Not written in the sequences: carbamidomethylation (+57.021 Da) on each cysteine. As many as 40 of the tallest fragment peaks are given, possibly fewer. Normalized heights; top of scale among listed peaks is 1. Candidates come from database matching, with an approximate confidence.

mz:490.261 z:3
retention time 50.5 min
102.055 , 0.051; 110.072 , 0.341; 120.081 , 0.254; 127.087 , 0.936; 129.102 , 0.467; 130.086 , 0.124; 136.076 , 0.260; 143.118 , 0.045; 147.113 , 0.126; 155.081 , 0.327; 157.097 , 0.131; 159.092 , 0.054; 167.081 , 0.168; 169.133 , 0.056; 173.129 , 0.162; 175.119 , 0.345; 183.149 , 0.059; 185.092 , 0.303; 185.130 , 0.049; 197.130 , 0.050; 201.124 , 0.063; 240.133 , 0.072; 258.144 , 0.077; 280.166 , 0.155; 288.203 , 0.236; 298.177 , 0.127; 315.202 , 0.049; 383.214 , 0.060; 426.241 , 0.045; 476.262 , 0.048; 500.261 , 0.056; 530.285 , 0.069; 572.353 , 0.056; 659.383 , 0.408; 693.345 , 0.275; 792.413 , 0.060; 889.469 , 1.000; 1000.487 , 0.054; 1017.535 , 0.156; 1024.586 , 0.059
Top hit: GPPSIQPVYFHAR, 99%
Mods: none | Molecular formula: C69H101N19O17 | Calculated monoisotopic mass: 1467.7623 Da | Share of listed intensity explained: 72% | Bond coverage: 8 of 12 | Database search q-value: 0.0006 | Observed mass: 1467.761 Da | Residues whose order the peaks leave open: G1-P2, P3-I5, H11-A12
What each peak is: 889.469 y7, 127.087 a2, 175.119 y1, 110.072 imm. H, 155.081 b2, 185.092 internal PS, 693.345 y5, 136.076 imm. Y, 120.081 imm. F, 167.081 internal PS-H2O, 173.129 internal SI-CO, 1017.535 y8, 280.166 internal PSI-H2O, 157.097 internal PS-CO, 298.177 internal PSI, 530.285 y4, 201.124 internal SI, 383.214 y3, 792.413 y6, 169.133 internal PV-CO, 1000.487 y8-NH3, 197.130 internal PV

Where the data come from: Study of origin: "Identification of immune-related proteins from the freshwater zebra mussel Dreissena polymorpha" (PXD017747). The sample under study is from Dreissena polymorpha. Cleaved with trypsin. MS/MS acquired on Q Exactive HF.